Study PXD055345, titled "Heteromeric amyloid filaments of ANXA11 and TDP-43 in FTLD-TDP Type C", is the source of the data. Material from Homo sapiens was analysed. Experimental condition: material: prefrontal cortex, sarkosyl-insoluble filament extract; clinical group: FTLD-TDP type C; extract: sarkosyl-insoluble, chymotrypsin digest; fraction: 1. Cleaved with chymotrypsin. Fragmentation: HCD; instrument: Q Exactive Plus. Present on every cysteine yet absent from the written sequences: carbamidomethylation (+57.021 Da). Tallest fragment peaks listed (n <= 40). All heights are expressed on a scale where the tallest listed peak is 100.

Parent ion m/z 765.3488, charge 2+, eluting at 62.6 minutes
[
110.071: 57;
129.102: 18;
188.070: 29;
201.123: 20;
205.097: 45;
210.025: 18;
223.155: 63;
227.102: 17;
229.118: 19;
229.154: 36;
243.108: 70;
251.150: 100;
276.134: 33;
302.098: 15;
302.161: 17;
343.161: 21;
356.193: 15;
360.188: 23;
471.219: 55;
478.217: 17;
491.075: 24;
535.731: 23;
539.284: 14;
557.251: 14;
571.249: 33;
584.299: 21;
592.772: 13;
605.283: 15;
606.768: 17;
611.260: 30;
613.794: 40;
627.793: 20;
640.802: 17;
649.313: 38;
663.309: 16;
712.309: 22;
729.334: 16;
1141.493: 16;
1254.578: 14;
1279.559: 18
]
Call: HLCAETKDDALAW, 90%
Modified residues: only the fixed ones | Formula: C66H100N18O22S | Calculated monoisotopic mass: 1528.6980 Da | Error: -9.8 ppm | Share of listed intensity explained: 47% | Cleavages seen: 8 of 12 | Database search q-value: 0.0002 | Source protein: Pleckstrin homology domain-containing family B member 1 (PLEKHB1, Q9UF11) | Residues: 107-119 | Protein's organism: Homo sapiens | Measured neutral mass: 1528.683 Da
What each peak is: 205.10 -> y1 +W, 276.13 -> y2 +A, 1279.56 -> y11, 251.15 -> b2 +HL, 611.26 -> b5 +CAE, 712.31 -> b6 +T, 478.22 -> b8²⁺ +KD, 535.73 -> b9²⁺ +D, 1141.49 -> b10 +A, 571.25 -> b10²⁺, 1254.58 -> b11 +L, 627.79 -> b11²⁺, 663.31 -> b12²⁺ +A, 223.16 -> a2, 302.10 -> DDA internal, 110.07 -> H immonium